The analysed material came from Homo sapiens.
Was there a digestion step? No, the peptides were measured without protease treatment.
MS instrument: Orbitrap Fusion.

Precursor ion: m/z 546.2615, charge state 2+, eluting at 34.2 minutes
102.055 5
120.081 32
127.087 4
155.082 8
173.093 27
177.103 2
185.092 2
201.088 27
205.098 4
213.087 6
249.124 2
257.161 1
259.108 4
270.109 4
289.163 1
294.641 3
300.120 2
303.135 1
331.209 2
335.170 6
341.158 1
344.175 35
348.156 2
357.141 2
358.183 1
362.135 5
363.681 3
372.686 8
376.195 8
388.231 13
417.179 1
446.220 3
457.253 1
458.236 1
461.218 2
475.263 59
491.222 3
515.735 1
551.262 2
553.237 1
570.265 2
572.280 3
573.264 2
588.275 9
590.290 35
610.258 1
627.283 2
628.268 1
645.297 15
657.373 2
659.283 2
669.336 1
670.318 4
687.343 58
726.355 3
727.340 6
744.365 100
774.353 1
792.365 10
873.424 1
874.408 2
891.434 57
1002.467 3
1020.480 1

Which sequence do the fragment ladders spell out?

The precursor ion (m/z 546.2615, charge 2+) has a neutral mass of 1090.508 Da.

With water plus a proton (19.018) as the starting point, the y ladder from the C-terminus reads:
y 331.209: +312.191 = a mass that would fit R + R
y 388.231: +57.022 = G
y 475.263: +87.032 = S
y 590.290: +115.027 = D
y 687.343: +97.053 = P
y 744.365: +57.022 = G
y 891.434: +147.069 = F
y 1020.480: +129.046 = E
MH+ - last y ion: 71.04 = A

b series, read from the N-terminus, starting from a proton (1.007):
b2 201.088: +200.081 = tentatively A + E, or C + P, order unknown
b3 348.156: +147.068 = F

Together the steps give AEFGPDSG(312.191 Da), with each open stretch written as its mass.

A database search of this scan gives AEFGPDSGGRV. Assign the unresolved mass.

GRV accounts for the 312.191 gap (calc. 312.191).
The peptide's calculated mass is 1090.504 Da.

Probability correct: 99%
Assignments:
mz,ion
331.209,y3
388.231,y4
475.263,y5
590.290,y6
687.343,y7
344.175,y7^2
744.365,y8
372.686,y8^2
891.434,y9
446.220,y9^2
1020.480,y10
201.088,b2
348.156,b3
257.161,y2-17
457.253,y5-18
458.236,y5-17
572.280,y6-18
573.264,y6-17
669.336,y7-18
670.318,y7-17
335.170,y7-18^2
726.355,y8-18
727.340,y8-17
363.681,y8-18^2
873.424,y9-18
874.408,y9-17
1002.467,y10-18
173.093,a2
127.087,GP-28 internal
155.082,GP internal
177.103,FG-28 internal
185.092,PD-28 internal
205.098,FG internal
213.087,PD internal
270.109,GPD internal
300.120,PDS internal
357.141,GPDS internal
358.183,SGGR internal
417.179,FGPD internal
570.265,PDSGGR internal
102.055,immonium E
120.081,immonium F